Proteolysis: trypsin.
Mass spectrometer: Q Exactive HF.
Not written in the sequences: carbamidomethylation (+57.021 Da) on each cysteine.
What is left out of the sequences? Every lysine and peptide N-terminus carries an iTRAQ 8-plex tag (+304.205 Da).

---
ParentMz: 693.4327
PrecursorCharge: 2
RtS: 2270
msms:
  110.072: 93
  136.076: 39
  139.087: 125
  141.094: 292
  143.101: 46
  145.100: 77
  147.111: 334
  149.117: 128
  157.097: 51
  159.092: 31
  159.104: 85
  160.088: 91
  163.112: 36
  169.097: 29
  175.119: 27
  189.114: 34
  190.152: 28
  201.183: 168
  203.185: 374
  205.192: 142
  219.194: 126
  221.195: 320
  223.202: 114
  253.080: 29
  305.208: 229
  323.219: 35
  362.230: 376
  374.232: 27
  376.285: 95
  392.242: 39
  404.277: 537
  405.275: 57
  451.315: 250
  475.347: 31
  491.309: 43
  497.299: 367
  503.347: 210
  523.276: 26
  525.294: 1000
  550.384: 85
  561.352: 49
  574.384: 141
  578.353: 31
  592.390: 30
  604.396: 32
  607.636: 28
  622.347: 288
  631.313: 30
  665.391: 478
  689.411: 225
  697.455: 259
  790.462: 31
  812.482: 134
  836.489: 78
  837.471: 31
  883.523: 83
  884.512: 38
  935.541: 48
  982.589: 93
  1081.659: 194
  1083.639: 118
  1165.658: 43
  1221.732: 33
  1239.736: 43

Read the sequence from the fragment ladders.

Since the precursor at m/z 693.4327 has charge 2+, its neutral mass is 1384.851 Da.

The y-ion series, read from the C-terminus, with a start of 19.018 (water plus a proton):
y1 451.315: +432.297 = K(+304.21)
y2 550.384: +99.069 = V
y3 697.455: +147.071 = F
y4 812.482: +115.027 = tentatively D
y5 883.523: +71.041 = A
y6 982.589: +99.066 = V
The whole peptide (MH+) lies 403.27 above the last y ion, matching V with the terminal +304.21

b series read N-terminus first; origin at a proton (1.007):
b1 404.277: +403.270 = V with the terminal +304.21
b2 503.347: +99.070 = V
b3 574.384: +71.037 = A
b4 689.411: +115.027 = tentatively D
b5 836.489: +147.078 = F
b6 935.541: +99.052 = V
The gap from the last b ion to the whole peptide (MH+, less water) is 432.31, which corresponds to K(+304.21)

Sequence with mass gaps: VVA[115.027 Da]FVK.

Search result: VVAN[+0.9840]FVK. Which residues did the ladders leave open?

N[+0.9840] accounts for the 115.027 gap (calc. 115.027).
Calculated mass 1384.854 Da; observed 1384.851 Da.

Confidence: 99%
Fragment annotation: 376.29 -> a_1 | 404.28 -> b_1 | 451.32 -> y_1 | 475.35 -> a_2 | 503.35 -> b_2 | 550.38 -> y_2 | 574.38 -> b_3 | 689.41 -> b_4 | 697.46 -> y_3 | 812.48 -> y_4 | 836.49 -> b_5 | 883.52 -> y_5 | 935.54 -> b_6 | 982.59 -> y_6